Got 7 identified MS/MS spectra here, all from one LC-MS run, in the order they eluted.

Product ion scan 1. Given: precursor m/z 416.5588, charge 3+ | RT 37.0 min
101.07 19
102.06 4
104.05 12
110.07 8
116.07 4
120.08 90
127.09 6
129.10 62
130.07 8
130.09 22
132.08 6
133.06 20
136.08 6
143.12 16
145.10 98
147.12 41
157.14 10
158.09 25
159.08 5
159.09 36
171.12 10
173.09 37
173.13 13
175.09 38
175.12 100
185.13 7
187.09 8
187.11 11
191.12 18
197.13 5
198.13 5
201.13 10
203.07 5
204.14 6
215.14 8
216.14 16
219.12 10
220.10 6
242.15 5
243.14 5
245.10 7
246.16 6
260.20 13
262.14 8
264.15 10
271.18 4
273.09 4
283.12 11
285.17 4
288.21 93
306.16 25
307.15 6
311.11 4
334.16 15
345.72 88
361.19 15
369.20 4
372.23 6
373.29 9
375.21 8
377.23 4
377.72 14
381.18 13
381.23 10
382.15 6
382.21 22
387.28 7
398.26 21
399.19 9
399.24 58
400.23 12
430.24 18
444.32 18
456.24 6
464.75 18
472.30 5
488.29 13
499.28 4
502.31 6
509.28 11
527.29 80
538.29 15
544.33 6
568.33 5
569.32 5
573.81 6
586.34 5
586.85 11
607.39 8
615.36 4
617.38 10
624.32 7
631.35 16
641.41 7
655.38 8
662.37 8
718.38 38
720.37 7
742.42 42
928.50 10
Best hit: TAFWSKPPADK
P(correct): 0.99
Peak assignments: 147.12 y1 | 262.14 y2 | 430.24 y4 | 527.29 y5 | 264.15 y5^2+ | 655.38 y6 | 742.42 y7 | 928.50 y8 | 464.75 y8^2+ | 538.29 y9^2+ | 573.81 y10^2+ | 173.09 b2 | 361.19 b6^2+ | 129.10 y1-18 | 130.09 y1-17 | 509.28 y5-18 | 456.24 y8-17^2+ | 145.10 a2 | 381.18 int. PPAD | 120.08 Imm-F | 159.09 Imm-W

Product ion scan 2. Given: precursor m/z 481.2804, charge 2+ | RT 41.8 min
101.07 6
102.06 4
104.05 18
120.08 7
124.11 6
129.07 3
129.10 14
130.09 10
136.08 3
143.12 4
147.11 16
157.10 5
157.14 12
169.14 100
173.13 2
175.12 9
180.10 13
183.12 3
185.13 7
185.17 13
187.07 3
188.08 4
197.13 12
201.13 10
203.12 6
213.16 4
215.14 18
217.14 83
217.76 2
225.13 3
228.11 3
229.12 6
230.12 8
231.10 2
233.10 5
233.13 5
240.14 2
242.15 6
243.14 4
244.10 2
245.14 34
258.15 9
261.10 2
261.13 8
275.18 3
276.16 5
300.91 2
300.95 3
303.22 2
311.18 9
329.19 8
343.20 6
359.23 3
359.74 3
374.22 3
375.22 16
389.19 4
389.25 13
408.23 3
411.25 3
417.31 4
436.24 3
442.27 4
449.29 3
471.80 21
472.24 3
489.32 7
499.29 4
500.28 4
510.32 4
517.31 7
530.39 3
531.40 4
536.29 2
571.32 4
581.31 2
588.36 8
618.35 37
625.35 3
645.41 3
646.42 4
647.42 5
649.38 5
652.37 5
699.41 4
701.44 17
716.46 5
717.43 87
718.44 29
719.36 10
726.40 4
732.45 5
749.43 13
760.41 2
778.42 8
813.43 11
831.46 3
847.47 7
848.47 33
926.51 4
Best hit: LMVTQLEK
P(correct): 0.99
Peak assignments: 147.11 y1 | 276.16 y2 | 389.25 y3 | 517.31 y4 | 618.35 y5 | 717.43 y6 | 848.47 y7 | 245.14 b2 | 129.10 y1-18 | 130.09 y1-17 | 258.15 y2-18 | 500.28 y4-17 | 699.41 y6-18 | 217.14 a2 | 311.18 int. VTQ-18 | 329.19 int. VTQ | 343.20 int. TQL | 442.27 int. VTQL | 472.24 int. TQLE | 101.07 Imm-Q | 102.06 Imm-E | 104.05 Imm-M
Probably co-isolated: VGTMGALSTDVHVR, charge 3, m/z 481.59; its peaks: 157.10 b2 | 175.12 y1 | 411.25 y3 | 510.32 y4 | 625.35 y5 | 726.40 y6 | 813.43 y7

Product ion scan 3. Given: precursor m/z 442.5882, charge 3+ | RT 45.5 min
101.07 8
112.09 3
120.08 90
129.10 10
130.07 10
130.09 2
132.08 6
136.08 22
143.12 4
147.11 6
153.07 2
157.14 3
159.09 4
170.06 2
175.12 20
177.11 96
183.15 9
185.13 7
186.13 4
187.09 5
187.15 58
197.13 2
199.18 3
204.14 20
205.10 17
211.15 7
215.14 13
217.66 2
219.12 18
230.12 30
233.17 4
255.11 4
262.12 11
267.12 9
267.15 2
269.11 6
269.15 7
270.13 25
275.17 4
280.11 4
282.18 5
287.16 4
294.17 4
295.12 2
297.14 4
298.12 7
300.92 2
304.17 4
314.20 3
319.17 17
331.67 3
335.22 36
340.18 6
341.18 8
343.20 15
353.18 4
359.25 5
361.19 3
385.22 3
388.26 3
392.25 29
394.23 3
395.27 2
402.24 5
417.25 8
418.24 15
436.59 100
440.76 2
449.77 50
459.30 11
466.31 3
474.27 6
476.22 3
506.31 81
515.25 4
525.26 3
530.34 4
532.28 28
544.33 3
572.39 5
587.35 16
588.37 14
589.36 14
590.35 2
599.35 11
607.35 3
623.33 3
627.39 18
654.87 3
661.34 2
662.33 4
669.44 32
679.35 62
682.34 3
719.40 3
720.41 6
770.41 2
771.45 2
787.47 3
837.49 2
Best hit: QWLDRPLIER
P(correct): 0.99
Peak assignments: 175.12 y1 | 304.17 y2 | 417.25 y3 | 530.34 y4 | 627.39 y5 | 314.20 y5^2+ | 392.25 y6^2+ | 449.77 y7^2+ | 506.31 y8^2+ | 599.35 y9^2+ | 440.76 y7-18^2+ | 590.35 y9-18^2+ | 297.14 b2-18 | 298.12 b2-17 | 525.26 b4-18 | 682.34 b5-17 | 341.18 b5-18^2+ | 101.07 a1 | 287.16 a2 | 436.59 parent-18^3+ | 385.22 int. LDR | 112.09 Imm-R-17 | 159.09 Imm-W

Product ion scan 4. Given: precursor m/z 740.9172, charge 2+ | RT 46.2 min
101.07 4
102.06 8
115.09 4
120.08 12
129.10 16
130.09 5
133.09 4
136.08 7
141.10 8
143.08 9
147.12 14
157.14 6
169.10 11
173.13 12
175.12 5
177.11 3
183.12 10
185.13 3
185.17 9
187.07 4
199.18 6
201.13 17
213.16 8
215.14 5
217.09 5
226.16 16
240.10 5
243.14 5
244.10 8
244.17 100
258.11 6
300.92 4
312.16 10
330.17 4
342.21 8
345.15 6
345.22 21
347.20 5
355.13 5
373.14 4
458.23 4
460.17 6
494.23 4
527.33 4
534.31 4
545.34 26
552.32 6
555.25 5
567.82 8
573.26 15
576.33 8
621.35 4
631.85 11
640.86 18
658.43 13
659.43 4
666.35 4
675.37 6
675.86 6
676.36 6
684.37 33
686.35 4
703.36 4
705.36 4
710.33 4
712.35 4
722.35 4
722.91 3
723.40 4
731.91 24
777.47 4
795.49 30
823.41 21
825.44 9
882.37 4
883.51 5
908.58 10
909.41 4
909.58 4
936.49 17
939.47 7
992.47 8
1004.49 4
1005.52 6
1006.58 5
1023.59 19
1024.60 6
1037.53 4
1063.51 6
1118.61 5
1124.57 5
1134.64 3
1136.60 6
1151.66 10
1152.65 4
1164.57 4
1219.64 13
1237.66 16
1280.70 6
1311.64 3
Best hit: LSEQDIHISLTPK
P(correct): 0.99
Peak assignments: 147.12 y1 | 244.17 y2 | 345.22 y3 | 545.34 y5 | 1151.66 y10 | 576.33 y10^2+ | 1280.70 y11 | 640.86 y11^2+ | 684.37 y12^2+ | 201.13 b2 | 330.17 b3 | 458.23 b4 | 573.26 b5 | 686.35 b6 | 823.41 b7 | 936.49 b8 | 1136.60 b10 | 1237.66 b11 | 129.10 y1-18 | 130.09 y1-17 | 226.16 y2-18 | 527.33 y5-18 | 777.47 y7-18 | 1006.58 y9-17 | 1134.64 y10-17 | 567.82 y10-17^2+ | 631.85 y11-18^2+ | 675.37 y12-18^2+ | 675.86 y12-17^2+ | 183.12 b2-18 | 312.16 b3-18 | 555.25 b5-18 | 1005.52 b9-18 | 1118.61 b10-18 | 1219.64 b11-18 | 173.13 a2 | 731.91 parent-18^2+ | 215.14 int. LT | 217.09 int. SE | 240.10 int. EQ-18 | 244.10 int. QD | 258.11 int. EQ | 345.15 int. SEQ | 355.13 int. EQD-18 | 373.14 int. EQD | 460.17 int. SEQD | 101.07 Imm-Q | 102.06 Imm-E | 676.36 y12-17^2+ isotope

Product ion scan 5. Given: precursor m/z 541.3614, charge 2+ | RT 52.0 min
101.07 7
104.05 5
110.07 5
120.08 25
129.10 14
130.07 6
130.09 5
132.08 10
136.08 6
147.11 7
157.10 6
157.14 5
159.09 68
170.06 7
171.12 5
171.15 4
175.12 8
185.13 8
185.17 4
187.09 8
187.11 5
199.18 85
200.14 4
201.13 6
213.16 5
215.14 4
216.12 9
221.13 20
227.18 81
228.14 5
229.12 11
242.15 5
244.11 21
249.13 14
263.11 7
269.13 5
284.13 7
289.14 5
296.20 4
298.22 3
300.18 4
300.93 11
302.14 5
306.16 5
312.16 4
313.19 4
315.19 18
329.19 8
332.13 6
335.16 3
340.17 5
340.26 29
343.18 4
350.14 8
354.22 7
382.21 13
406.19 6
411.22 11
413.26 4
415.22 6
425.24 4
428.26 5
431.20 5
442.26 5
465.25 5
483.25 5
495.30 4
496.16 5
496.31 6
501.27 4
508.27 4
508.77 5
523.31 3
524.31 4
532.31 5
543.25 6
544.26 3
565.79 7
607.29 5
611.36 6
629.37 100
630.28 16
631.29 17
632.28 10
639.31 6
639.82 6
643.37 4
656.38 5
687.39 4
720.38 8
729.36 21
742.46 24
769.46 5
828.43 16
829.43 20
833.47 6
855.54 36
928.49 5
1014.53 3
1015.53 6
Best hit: LIILPGGGITK
P(correct): 0.99
Peak assignments: 147.11 y1 | 532.31 y6 | 629.37 y7 | 315.19 y7^2+ | 742.46 y8 | 855.54 y9 | 227.18 b2 | 340.26 b3 | 129.10 y1-18 | 130.09 y1-17 | 611.36 y7-18 | 199.18 a2 | 228.14 int. GGI | 269.13 int. PGGG | 382.21 int. PGGGI
Probably co-isolated: VGWFDSVVVSHAC(+57.02)R, charge 3, m/z 540.27; its peaks: 157.10 b2 | 175.12 y1 | 335.16 y2 | 343.18 b3 | 406.19 y3 | 630.28 y5 | 729.36 y6 | 828.43 y7 | 1014.53 y9

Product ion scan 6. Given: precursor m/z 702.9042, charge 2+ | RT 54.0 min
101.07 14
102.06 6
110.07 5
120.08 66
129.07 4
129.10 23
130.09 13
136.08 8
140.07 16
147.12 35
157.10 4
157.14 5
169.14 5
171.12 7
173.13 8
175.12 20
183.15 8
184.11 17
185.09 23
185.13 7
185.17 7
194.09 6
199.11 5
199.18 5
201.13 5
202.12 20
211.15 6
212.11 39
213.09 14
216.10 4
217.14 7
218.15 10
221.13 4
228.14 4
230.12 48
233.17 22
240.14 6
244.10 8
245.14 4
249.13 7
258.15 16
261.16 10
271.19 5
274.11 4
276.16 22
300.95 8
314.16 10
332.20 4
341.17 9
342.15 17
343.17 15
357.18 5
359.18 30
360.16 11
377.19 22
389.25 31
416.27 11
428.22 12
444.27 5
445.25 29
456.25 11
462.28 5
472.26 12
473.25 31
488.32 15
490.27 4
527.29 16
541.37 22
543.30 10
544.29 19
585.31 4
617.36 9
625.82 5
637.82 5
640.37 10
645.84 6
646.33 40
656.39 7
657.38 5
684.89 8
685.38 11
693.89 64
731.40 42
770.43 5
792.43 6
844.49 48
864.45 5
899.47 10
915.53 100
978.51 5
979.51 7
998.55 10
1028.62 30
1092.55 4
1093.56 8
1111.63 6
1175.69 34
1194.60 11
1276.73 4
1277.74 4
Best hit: QTFIAINEVIEK
P(correct): 0.99
Peak assignments: 147.12 y1 | 276.16 y2 | 389.25 y3 | 488.32 y4 | 617.36 y5 | 731.40 y6 | 844.49 y7 | 915.53 y8 | 1028.62 y9 | 1175.69 y10 | 1276.73 y11 | 230.12 b2 | 377.19 b3 | 490.27 b4 | 129.10 y1-18 | 130.09 y1-17 | 258.15 y2-18 | 212.11 b2-18 | 213.09 b2-17 | 359.18 b3-18 | 360.16 b3-17 | 472.26 b4-18 | 473.25 b4-17 | 543.30 b5-18 | 544.29 b5-17 | 656.39 b6-18 | 770.43 b7-18 | 899.47 b8-18 | 998.55 b9-18 | 1111.63 b10-18 | 101.07 a1 | 202.12 a2 | 462.28 a4 | 693.89 parent-18^2+ | 157.14 int. IA-28 | 185.13 int. IA | 216.10 int. NE-28 | 221.13 int. TF-28 | 228.14 int. IN | 233.17 int. FI-28 | 244.10 int. NE | 249.13 int. TF | 261.16 int. FI | 332.20 int. FIA | 343.17 int. NEV | 357.18 int. INE | 428.22 int. AINE | 456.25 int. INEV | 102.06 Imm-E | 120.08 Imm-F | 1277.74 y11 isotope

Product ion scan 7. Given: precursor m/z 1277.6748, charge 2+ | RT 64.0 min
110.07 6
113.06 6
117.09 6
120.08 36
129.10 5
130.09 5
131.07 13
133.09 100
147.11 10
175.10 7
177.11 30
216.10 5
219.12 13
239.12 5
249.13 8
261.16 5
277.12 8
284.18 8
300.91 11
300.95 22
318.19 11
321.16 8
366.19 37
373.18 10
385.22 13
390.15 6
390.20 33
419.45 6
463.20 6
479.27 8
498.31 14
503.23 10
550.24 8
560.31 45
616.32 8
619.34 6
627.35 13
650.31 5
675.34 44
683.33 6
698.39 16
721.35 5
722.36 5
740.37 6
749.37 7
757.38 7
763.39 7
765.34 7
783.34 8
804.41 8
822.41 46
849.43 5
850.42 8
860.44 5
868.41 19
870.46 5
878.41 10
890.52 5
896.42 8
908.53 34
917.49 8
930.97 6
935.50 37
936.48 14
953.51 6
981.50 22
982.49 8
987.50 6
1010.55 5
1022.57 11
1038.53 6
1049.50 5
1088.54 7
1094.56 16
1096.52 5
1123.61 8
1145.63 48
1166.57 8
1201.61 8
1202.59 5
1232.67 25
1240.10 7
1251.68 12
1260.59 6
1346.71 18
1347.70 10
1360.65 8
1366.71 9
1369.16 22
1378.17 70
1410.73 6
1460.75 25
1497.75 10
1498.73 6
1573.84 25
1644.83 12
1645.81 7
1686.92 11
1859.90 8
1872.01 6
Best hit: FAFIGM(+15.99)GQILNNSPILFDGINEK
P(correct): 0.99
Peak assignments: 147.11 y1 | 390.20 y3 | 560.31 y5 | 675.34 y6 | 822.41 y7 | 935.50 y8 | 1145.63 y10 | 1232.67 y11 | 1346.71 y12 | 1460.75 y13 | 1573.84 y14 | 1686.92 y15 | 1872.01 y17 | 1038.53 y19^2+ | 219.12 b2 | 366.19 b3 | 479.27 b4 | 683.33 b6 | 868.41 b8 | 981.50 b9 | 129.10 y1-18 | 130.09 y1-17 | 373.18 y3-17 | 917.49 y8-18 | 804.41 b8-64 | 953.51 a9 | 318.19 int. FIG | 390.15 int. GM(+15.99)GQ | 120.08 Imm-F

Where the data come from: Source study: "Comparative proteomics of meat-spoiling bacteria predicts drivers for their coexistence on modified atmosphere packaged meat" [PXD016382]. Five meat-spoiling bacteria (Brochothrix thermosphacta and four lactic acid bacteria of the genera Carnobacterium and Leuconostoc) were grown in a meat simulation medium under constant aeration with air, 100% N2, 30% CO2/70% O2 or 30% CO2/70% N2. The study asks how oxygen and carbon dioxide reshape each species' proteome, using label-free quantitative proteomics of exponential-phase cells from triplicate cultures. The sample: material: bacterial cells; medium: meat simulation medium; time: exponential growth phase. Cleaved with trypsin. Mass spectrometer: Q Exactive HF-X. Fragmentation method: HCD.